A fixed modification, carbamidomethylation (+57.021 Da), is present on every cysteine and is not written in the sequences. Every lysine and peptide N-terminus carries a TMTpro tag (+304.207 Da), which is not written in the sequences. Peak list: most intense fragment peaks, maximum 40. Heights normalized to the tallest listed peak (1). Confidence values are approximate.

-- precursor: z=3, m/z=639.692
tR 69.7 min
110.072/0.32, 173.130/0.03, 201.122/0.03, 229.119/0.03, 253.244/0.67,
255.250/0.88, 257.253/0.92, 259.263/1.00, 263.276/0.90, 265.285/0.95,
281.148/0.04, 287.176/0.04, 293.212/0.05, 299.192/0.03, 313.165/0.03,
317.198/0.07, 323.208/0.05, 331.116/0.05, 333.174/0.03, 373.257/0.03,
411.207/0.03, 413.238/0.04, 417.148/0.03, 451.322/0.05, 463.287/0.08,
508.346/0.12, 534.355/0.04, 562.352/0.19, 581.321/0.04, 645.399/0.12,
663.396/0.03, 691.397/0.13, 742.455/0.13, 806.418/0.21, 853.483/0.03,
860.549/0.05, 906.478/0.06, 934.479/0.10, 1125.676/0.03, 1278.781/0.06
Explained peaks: 451.322 [y1 +K], 508.346 [y2 +G], 645.399 [y3 +H], 323.208 [y3(2+)], 742.455 [y4 +P], 463.287 [b2 +TG], 562.352 [b3 +V], 691.397 [b4 +E], 806.418 [b5 +D], 934.479 [b6 +Q], 853.483 [y5-NH3], 534.355 [a3], 110.072 [immonium H]
Leading candidate: TGVEDQLQPHGK
ID confidence: 0.99
Modifications: only the fixed ones
Formula: C71[13C]14H139N19[15N]4O26
Calculated monoisotopic mass: 1916.0613 Da
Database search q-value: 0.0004
Observed mass: 1916.054 Da
Stretches of unproven order: T1-G2, L7-Q8

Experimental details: The sample was prepared from Cricetulus griseus. Conditions of this sample: run type: fraction series; strain: CHO-K1 GS; material: cells; extract: tryptic peptides, high pH reversed-phase fraction; fraction: fraction 2. Proteolytic enzyme: trypsin. The mass spectrometer was timsTOF Pro.